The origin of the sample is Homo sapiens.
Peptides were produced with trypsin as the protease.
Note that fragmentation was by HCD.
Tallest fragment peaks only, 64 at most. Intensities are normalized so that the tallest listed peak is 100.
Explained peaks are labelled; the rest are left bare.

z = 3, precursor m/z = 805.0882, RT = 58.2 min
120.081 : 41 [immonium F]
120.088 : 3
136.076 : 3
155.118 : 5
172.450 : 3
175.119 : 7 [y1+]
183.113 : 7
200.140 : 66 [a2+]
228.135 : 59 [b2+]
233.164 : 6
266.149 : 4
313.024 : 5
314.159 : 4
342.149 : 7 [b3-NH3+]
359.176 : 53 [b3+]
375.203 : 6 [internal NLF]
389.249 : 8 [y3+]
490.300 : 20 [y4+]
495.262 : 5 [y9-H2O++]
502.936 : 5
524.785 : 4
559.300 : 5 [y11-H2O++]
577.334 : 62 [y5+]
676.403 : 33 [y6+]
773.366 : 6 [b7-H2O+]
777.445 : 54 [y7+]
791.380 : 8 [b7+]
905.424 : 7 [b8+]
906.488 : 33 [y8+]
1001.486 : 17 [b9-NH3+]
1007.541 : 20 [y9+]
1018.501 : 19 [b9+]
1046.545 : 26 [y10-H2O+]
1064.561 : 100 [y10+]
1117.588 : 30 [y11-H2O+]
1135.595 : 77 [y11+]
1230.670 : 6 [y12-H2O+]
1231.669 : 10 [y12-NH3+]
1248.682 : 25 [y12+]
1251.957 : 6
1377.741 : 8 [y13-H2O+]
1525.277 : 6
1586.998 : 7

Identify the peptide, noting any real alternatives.
NLMMSTLNLFIAGTETVSTTLR (0.99)

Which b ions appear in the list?
b2, b3, b7, b8 and b9.

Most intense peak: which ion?
Peak at m/z 1064.561, assigned y10+: the last 10 residues (GTETVSTTLR), charge 1+.